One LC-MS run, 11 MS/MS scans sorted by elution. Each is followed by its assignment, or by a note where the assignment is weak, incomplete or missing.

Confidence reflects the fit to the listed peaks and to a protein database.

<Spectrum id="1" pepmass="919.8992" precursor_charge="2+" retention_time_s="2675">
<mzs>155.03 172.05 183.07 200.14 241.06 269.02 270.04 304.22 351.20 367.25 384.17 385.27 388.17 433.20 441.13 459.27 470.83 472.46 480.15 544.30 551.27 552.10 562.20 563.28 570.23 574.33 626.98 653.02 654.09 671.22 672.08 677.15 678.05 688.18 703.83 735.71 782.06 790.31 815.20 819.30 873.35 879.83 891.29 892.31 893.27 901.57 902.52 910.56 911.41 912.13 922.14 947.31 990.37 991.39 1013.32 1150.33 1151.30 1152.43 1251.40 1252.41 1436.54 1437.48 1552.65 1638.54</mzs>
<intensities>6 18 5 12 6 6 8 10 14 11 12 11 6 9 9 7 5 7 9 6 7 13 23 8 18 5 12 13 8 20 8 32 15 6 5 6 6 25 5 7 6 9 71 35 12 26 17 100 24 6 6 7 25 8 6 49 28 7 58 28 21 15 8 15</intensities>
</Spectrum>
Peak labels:
y(2) 304.22
y(3) 433.20
y(4) 562.20
y(5) 677.15
y(6) 790.31
y(7) 891.29
y(10) 1251.40
y(12) 1436.54
y(14) 1638.54
b(2) 200.14
b(5) 459.27
b(9) 947.31
y(7)-H2O 873.35
b(2)-NH3 183.07
b(3)-H2O 269.02
b(3)-NH3 270.04
b(4)-H2O 384.17
b(5)-H2O 441.13
b(6)-NH3 570.23
a(2) 172.05
precursor-H2O^2 910.56
y(4) isotope 563.28
y(5) isotope 678.05
y(7) isotope 892.31
y(10) isotope 1252.41
y(12) isotope 1437.48
Peptide: QASDGQSC(+57.02)ITLDEEER selected as M+1, probability 99%

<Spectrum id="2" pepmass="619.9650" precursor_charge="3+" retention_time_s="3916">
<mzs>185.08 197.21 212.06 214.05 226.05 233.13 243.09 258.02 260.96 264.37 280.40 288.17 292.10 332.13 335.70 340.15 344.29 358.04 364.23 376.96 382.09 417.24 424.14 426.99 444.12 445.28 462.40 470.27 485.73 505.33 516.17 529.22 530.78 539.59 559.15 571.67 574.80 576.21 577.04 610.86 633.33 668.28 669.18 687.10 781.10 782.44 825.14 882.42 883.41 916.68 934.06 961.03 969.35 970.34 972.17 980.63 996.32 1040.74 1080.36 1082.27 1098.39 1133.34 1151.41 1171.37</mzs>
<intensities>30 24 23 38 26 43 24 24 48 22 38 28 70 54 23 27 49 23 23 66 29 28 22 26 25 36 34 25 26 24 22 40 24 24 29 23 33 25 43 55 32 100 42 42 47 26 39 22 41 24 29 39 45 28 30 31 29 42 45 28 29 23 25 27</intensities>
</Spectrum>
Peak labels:
y(3) 376.96
y(4) 505.33
y(5) 668.28
y(6) 781.10
y(7) 882.42
y(8) 969.35
y(8)^2 485.73
y(9) 1098.39
b(2) 260.96
b(3) 332.13
b(4) 445.28
b(5) 559.15
b(6) 687.10
b(8)^2 444.12
y(2)-H2O 258.02
y(10)-H2O^2 576.21
b(2)-H2O 243.09
b(4)-H2O 426.99
b(10)-H2O^2 529.22
a(2) 233.13
y(5) isotope 669.18
y(8) isotope 970.34
Peptide: MEALNQAESTIYQTEK selected as M+2, probability 99%

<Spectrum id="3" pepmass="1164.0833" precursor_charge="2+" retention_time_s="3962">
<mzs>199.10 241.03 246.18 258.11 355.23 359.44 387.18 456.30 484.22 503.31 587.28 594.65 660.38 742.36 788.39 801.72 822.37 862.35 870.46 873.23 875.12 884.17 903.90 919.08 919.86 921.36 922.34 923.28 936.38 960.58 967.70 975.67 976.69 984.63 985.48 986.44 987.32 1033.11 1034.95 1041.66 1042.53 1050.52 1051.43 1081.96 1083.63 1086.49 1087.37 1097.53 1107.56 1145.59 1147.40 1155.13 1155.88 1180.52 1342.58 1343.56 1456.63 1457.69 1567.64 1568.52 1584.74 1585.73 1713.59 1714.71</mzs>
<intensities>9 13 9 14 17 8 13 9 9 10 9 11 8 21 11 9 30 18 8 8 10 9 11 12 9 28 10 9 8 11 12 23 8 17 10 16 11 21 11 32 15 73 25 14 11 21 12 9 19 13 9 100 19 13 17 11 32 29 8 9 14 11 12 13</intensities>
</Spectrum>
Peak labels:
y(2) 246.18
y(3) 359.44
y(5) 503.31
y(7) 822.37
y(8) 921.36
y(9) 1050.52
y(11) 1342.58
y(12) 1456.63
y(13) 1584.74
y(14) 1713.59
y(16)^2 986.44
b(3) 355.23
b(4) 484.22
b(6) 742.36
b(7) 870.46
b(9) 1147.40
y(13)-NH3 1567.64
a(2) 199.10
a(4) 456.30
b(8) or b(16)^2 984.63
y(8) isotope 922.34
y(9) isotope 1051.43
y(11) isotope 1343.56
y(12) isotope 1457.69
y(13)-NH3 isotope 1568.52
y(13) isotope 1585.73
y(14) isotope 1714.71
Peptide: LLQEEEQNYEEVYRGSIVK selected as M+1, probability 80%; else LLQEEEQN(+0.98)YEEVYRGSIVK, probability 20%

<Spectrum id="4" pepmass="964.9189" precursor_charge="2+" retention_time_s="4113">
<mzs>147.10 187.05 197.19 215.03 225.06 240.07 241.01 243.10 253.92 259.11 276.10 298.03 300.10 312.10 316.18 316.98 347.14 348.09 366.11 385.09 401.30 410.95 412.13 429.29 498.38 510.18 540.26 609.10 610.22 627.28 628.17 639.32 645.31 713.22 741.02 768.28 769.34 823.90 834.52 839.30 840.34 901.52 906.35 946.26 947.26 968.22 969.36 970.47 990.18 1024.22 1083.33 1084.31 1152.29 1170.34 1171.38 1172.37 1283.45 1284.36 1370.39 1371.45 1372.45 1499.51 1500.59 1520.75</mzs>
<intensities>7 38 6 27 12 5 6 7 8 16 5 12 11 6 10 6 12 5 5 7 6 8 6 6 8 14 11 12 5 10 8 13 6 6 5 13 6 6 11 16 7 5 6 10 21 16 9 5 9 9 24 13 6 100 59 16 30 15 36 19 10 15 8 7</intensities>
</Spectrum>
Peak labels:
y(1) 147.10
y(2) 276.10
y(3) 347.14
y(4) 510.18
y(5) 639.32
y(6) 768.28
y(7) 839.30
y(8) 968.22
y(9) 1083.33
y(10) 1170.34
y(11) 1283.45
y(12) 1370.39
y(13) 1499.51
b(2) 243.10
b(3) 300.10
b(4) 429.29
b(6) 645.31
y(2)-NH3 259.11
y(10)-H2O 1152.29
b(2)-H2O 225.06
b(4)-H2O 410.95
b(5)-H2O 540.26
b(6)-H2O 627.28
a(2) 215.03
y(6) isotope 769.34
y(7) isotope 840.34
y(8) isotope 969.36
y(9) isotope 1084.31
y(10) isotope 1171.38
y(11) isotope 1284.36
y(12) isotope 1371.45
y(13) isotope 1500.59
Peptide: ELGEESISDEAEEYAEK selected as M+1, probability 99%

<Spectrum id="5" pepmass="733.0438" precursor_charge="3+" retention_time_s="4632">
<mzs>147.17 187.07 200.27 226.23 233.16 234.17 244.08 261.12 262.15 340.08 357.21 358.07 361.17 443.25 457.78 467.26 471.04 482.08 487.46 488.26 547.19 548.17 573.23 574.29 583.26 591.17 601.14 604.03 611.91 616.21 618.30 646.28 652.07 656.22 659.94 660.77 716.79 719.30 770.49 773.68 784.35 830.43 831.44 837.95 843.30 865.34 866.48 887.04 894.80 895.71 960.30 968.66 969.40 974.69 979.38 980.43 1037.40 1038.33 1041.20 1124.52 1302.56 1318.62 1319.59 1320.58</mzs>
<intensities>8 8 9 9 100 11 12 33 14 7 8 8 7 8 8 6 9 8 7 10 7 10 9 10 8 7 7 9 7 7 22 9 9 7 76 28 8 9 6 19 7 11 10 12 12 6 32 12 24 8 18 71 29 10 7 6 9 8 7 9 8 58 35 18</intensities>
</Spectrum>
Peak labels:
y(1) 147.17
y(5) 646.28
y(7) 866.48
y(8) 979.38
y(11) 1318.62
y(11)^2 659.94
y(12)^2 716.79
y(13)^2 773.68
y(14)^2 837.95
y(15)^2 894.80
y(16)^2 968.66
b(2) 261.12
b(8)^2 488.26
a(2) 233.16
y(11) isotope 1319.59
Peptide: FIFNENIPQNLGYVDREK selected as M+1, probability 99%

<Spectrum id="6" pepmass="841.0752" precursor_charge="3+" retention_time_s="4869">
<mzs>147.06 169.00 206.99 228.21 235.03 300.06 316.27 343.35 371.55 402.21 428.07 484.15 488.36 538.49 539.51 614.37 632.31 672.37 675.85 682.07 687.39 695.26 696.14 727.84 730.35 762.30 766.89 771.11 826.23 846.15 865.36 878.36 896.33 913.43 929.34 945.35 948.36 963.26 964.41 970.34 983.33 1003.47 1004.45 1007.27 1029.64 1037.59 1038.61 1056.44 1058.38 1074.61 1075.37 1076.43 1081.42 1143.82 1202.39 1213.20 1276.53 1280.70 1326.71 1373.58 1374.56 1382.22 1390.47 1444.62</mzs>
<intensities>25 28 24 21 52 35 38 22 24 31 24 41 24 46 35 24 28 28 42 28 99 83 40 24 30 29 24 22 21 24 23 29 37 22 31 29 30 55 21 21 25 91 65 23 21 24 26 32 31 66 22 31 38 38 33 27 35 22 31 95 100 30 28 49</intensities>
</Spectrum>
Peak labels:
y(1) 147.06
y(4) 484.15
y(5)^2 316.27
y(6) 730.35
y(9) 1003.47
y(10) 1074.61
y(12) 1276.53
y(13) 1373.58
y(13)^2 687.39
y(14) 1444.62
y(20)^2 1038.61
y(22)^2 1143.82
b(2) 235.03
b(9) 963.26
b(10) 1076.43
b(18)^2 896.33
y(20)-H2O^2 1029.64
b(4)-NH3 428.07
b(10)-H2O 1058.38
a(2) 206.99
y(17)-NH3^2 or y(17)-H2O^2 878.36
b(9)-H2O or b(19)^2 945.35
b(9) isotope 964.41
y(9) isotope 1004.45
y(13) isotope 1374.56
Peptide: M(+15.99)SPLSDTTNLAPAMAGTDVFTHVK selected as M+1, probability 98%

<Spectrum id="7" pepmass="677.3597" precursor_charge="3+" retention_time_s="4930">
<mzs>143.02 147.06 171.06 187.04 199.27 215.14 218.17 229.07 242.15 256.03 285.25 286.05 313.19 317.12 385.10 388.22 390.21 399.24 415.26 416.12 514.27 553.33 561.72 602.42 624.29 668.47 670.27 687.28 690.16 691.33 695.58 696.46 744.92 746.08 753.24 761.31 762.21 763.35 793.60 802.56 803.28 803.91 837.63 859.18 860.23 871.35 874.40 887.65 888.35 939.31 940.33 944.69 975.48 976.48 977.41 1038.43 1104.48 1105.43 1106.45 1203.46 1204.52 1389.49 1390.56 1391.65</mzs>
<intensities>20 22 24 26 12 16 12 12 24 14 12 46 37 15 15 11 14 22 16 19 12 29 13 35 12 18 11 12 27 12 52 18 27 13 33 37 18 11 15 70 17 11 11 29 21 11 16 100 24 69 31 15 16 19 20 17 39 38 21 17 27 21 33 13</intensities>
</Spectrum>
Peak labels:
y(1) 147.06
y(2) 218.17
y(4) 390.21
y(5) 553.33
y(6) 690.16
y(7) 761.31
y(8) 874.40
y(9) 975.48
y(10) 1104.48
y(11) 1203.46
y(11)^2 602.42
y(13)^2 695.58
y(14)^2 744.92
y(15)^2 802.56
y(16)^2 859.18
y(17)^2 887.65
b(2) 143.02
b(3) 256.03
b(4) 313.19
b(14)^2 670.27
b(17)^2 871.35
y(6) isotope 691.33
y(7) isotope 762.21
Peptide: AAIGIDVGEVETIAHYTAAK selected as M+1, probability 99%

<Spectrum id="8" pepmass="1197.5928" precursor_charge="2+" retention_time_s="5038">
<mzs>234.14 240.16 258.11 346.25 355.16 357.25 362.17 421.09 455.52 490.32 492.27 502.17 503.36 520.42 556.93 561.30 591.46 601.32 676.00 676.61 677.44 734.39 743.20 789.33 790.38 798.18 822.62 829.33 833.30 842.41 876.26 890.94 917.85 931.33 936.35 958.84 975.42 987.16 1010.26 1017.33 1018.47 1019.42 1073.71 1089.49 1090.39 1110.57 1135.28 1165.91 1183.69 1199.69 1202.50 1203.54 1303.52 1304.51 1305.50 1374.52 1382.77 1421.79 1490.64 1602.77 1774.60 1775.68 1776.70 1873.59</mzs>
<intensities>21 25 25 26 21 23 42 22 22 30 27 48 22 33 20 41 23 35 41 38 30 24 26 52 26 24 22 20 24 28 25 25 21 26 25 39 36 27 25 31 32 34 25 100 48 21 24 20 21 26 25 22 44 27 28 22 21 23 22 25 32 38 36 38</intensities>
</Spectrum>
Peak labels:
y(2) 234.14
y(4) 362.17
y(5) 490.32
y(6) 561.30
y(7) 676.00
y(8) 789.33
y(9) 975.42
y(10) 1089.49
y(11) 1202.50
y(12) 1303.52
y(13) 1374.52
y(15) 1602.77
y(17) 1774.60
y(18) 1873.59
b(3) 258.11
b(4) 357.25
b(5) 520.42
b(7) 734.39
b(10) 1019.42
b(3)-H2O 240.16
b(5)-H2O 502.17
b(6)-H2O 601.32
a(5) 492.27
a(6) 591.46
y(8) isotope 790.38
y(11) isotope 1203.54
y(17) isotope 1775.68
Peptide: VGTVYVN(+0.98)GNNATINWLDAQGASK selected as M+1, probability 80%; else other, probability 20%

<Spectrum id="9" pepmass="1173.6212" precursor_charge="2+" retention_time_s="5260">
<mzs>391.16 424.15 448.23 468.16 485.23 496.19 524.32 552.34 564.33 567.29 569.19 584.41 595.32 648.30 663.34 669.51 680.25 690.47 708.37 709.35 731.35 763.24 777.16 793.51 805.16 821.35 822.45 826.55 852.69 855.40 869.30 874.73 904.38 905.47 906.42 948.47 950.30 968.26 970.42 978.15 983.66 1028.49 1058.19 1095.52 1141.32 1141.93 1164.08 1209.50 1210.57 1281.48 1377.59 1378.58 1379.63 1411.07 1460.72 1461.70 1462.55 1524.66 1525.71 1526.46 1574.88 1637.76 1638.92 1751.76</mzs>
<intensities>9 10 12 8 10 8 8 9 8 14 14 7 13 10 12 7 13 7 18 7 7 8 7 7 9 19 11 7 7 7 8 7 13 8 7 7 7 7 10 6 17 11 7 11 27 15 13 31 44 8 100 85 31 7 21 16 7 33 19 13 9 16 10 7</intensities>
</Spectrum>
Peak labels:
y(5) 485.23
y(7) 669.51
y(11) 983.66
y(13) 1209.50
y(15) 1377.59
y(16) 1524.66
y(16)^2 763.24
y(17) 1637.76
b(5) 496.19
b(6) 595.32
b(7) 708.37
b(8) 821.35
b(9) 968.26
y(12)-NH3 1095.52
b(7)-H2O 690.47
b(9)-H2O 950.30
a(6) 567.29
a(7) 680.25
a(8) 793.51
precursor-H2O^2 1164.08
b(7) isotope 709.35
b(8) isotope 822.45
y(15) isotope 1378.58
y(16) isotope 1525.71
y(17) isotope 1638.92
Peptide: FGAGYVIIM(+15.99)PAPEGTGVLAGGPVR selected as M+1, probability 90%

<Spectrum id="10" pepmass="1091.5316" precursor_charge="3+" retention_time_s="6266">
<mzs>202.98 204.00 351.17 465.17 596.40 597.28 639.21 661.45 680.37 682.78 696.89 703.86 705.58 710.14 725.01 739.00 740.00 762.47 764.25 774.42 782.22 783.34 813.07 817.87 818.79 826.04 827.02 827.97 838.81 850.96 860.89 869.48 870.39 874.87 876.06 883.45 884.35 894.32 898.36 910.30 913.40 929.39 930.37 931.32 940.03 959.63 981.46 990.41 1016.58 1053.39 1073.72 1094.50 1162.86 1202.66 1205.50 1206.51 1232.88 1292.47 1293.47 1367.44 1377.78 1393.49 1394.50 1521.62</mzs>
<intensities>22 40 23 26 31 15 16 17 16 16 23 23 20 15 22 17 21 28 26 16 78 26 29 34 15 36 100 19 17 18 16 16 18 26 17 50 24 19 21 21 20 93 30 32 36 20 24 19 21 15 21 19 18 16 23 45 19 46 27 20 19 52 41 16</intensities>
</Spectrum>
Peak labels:
y(2) 204.00
y(3) 351.17
y(4) 465.17
y(7) 782.22
y(8) 929.39
y(10) 1205.50
y(11) 1292.47
y(12) 1393.49
y(19)^2 1053.39
y(30)^2 1521.62
b(15) 1367.44
b(17)^2 762.47
b(18)^2 827.02
b(19)^2 883.45
b(20)^2 940.03
b(21)^2 990.41
y(7)-H2O 764.25
b(16)-H2O^2 703.86
b(18)-H2O^2 817.87
a(2) 202.98
y(7) isotope 783.34
y(8) isotope 930.37
y(11) isotope 1293.47
y(12) isotope 1394.50
Peptide: MVTAANSGHPGGSLSGVEILTSLYFGEMNFGK selected as M+1, probability 99%

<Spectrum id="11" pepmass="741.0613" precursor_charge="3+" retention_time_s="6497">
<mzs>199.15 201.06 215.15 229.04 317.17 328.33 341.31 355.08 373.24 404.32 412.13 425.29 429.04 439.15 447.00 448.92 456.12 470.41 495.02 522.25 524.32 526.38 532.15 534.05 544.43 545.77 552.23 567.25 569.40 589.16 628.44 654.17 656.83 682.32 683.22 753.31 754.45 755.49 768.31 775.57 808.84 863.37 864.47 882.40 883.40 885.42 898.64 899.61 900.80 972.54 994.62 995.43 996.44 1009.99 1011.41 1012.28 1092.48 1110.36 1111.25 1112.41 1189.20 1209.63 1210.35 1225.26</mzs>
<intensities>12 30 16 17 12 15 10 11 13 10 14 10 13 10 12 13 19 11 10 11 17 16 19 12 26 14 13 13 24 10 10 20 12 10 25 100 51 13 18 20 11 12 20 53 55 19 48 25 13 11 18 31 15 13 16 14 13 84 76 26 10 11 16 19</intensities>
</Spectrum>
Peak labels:
y(3) 317.17
y(4) 404.32
y(5) 567.25
y(7) 753.31
y(8) 882.40
y(9) 995.43
y(10) 1110.36
y(11) 1209.63
b(5) 569.40
b(6) 682.32
b(8) 898.64
b(9) 1011.41
b(5)-NH3 552.23
a(2) 199.15
y(7) isotope 754.45
b(8) isotope 899.61
y(9) isotope 996.44
Peptide: LLENVISELVDLEGEYSGLK selected as M+1, probability 99%

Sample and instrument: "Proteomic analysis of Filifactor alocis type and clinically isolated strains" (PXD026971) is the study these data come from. The sample derives from Filifactor alocis. Sample details: material: cells; medium: fastidious anaerobe agar; time: 3 days; extract: tryptic digest (PreOmics iST). Digestion of the proteins employed trypsin. Acquisition details: instrument Orbitrap Fusion, fragmentation HCD. Low-resolution MS/MS; allow 0.5 m/z on fragment masses.